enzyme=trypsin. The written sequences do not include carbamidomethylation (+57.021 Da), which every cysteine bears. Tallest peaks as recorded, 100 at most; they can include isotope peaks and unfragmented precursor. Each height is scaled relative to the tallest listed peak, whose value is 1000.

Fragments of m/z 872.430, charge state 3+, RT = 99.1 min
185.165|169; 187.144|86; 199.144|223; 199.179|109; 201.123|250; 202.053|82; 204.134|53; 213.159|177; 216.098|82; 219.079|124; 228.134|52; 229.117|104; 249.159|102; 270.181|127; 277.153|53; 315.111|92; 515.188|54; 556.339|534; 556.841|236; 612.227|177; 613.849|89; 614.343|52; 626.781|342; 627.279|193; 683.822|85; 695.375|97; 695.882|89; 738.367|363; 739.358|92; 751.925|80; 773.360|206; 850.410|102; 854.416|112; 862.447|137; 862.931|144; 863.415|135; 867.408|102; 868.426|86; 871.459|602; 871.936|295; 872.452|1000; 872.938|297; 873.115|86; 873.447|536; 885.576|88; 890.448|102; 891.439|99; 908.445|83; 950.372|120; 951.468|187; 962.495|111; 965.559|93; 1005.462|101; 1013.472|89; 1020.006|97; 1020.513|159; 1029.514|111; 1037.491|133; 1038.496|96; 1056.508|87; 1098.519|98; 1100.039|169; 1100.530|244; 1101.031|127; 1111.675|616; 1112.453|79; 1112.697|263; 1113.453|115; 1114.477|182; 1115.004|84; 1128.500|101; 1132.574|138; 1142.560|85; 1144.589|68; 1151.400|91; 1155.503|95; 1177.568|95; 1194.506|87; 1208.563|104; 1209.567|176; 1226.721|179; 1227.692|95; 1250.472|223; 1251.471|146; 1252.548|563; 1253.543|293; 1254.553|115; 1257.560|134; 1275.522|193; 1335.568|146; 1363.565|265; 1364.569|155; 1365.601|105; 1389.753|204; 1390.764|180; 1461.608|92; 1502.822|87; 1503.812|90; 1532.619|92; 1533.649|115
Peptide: VVAM[Oxidation]CDSNGYIYDPEGIKLDIVK - secure, 99%
Molecular formula: C115H183N27O38S2 | Measured neutral mass: 2614.268 Da
Fragment annotation:
| m/z | ion |
|---|---|
| 885.576 | y8+ |
| 1111.675 | y10+ |
| 556.339 | y10++ |
| 1226.721 | y11+ |
| 613.849 | y11++ |
| 1389.753 | y12+ |
| 695.375 | y12++ |
| 1502.822 | y13+ |
| 751.925 | y13++ |
| 962.495 | y17++ |
| 1020.006 | y18++ |
| 1100.039 | y19++ |
| 199.144 | b2+ |
| 270.181 | b3+ |
| 950.372 | b9+ |
| 1113.453 | b10+ |
| 556.841 | y10++ isotope |
| 695.882 | y12++ isotope |
| 1020.513 | y18++ isotope |
| 1390.764 | y12+ isotope |